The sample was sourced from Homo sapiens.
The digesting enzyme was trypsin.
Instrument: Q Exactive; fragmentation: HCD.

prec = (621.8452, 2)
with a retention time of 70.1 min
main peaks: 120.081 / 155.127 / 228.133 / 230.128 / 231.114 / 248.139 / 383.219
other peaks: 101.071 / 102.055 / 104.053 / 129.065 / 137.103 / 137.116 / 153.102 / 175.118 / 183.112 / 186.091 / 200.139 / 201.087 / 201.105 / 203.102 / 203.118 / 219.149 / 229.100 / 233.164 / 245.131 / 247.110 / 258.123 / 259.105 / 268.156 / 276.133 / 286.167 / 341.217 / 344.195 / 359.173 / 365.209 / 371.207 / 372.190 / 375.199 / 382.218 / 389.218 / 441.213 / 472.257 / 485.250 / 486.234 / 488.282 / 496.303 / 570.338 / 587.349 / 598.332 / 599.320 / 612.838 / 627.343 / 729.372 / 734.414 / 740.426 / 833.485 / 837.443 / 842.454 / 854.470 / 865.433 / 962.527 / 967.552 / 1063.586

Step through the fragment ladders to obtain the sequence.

Charge 2+ and m/z 621.8452 put the neutral mass of the precursor at 1241.676 Da.

y series from the C-terminal end, starting value H2O + H+ (19.018):
y1 155.127: +136.109 = K(+8.01)
y2 286.167: +131.040 = M
y3 383.219: +97.052 = P
y4 496.303: +113.084 = L/I
y5 627.343: +131.040 = M
y6 740.426: +113.083 = L/I
y7 854.470: +114.044 = N
y8 967.552: +113.082 = L/I
Delta mass, final y ion to intact peptide (MH+): 275.13 = a gap that could be F + Q, or K + M(+15.99)

b ladder from the N-terminus, baseline proton = 1.007:
b2 276.133: +275.126 = a gap that could be F + Q, or K + M(+15.99)
b3 389.218: +113.085 = L/I

The steps fix [275.126]LNLMLPMK(+8.01), where a mass stands for residues that they leave open. Each L may be isoleucine.

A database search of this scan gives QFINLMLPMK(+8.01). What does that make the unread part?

Gap 275.126 -> QF (275.127)
Calculated mass 1241.676 Da; observed 1241.676 Da.

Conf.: secure
Fragment assignments: 101.071 (a1) | 104.053 (immonium M) | 120.081 (immonium F) | 137.116 (y1-H2O) | 155.127 (y1) | 200.139 (internal IN-CO) | 201.105 (internal PM-CO) | 228.133 (internal IN) | 229.100 (internal PM) | 245.131 (internal LM) | 248.139 (a2) | 258.123 (b2-H2O) | 259.105 (b2-NH3) | 268.156 (y2-H2O) | 276.133 (b2) | 286.167 (y2) | 341.217 (internal INL) | 359.173 (internal NLM) | 365.209 (y3-H2O) | 371.207 (b3-H2O) | 372.190 (b3-NH3) | 375.199 (internal FIN) | 383.219 (y3) | 389.218 (b3) | 472.257 (internal INLM) | 485.250 (b4-H2O) | 486.234 (b4-NH3) | 488.282 (internal FINL) | 496.303 (y4) | 598.332 (b5-H2O) | 599.320 (b5-NH3) | 612.838 (precursor-H2O++) | 627.343 (y5) | 729.372 (b6-H2O) | 740.426 (y6) | 837.443 (y7-NH3) | 842.454 (b7-H2O) | 854.470 (y7) | 967.552 (y8)